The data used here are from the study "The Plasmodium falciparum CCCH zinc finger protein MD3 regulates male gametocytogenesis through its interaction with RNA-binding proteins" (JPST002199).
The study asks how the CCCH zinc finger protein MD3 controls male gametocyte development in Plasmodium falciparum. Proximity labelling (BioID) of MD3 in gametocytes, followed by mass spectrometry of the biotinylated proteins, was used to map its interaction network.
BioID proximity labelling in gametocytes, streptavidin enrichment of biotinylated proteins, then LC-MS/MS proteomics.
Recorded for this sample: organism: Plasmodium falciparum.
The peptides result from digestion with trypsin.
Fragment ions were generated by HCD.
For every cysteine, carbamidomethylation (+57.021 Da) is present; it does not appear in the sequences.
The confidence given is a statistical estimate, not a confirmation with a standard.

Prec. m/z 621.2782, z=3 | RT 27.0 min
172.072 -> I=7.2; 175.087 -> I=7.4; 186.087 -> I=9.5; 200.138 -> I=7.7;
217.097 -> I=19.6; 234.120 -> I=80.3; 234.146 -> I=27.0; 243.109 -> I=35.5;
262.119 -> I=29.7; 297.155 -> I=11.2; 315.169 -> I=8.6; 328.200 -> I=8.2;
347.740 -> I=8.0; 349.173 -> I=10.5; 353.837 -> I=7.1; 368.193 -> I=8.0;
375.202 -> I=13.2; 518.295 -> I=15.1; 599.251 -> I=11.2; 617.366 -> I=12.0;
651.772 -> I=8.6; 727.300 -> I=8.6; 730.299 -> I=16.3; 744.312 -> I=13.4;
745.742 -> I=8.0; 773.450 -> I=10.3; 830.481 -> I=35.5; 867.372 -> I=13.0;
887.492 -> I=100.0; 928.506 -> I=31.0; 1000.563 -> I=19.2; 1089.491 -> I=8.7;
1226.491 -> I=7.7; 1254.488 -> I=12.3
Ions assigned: 234.146 -> y2; 349.173 -> y3; 175.087 -> y3 2+; 730.299 -> y6; 867.372 -> y7; 651.772 -> y11 2+; 744.312 -> y13 2+; 262.119 -> b2; 375.202 -> b3; 234.120 -> a2
What it could be: {"NFLGQNGTYHMSYDSK": "highly likely, 90%"}
Monoisotopic mass: 1860.8101 Da
Explained intensity: 35%
Bond coverage: 7 of 15
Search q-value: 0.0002
Probable co-eluting peptide: AGNLGGGVVTIER, charge 2, m/z 621.84; its peaks: 243.109 -> b3; 518.295 -> y4; 773.450 -> y7; 887.492 -> y9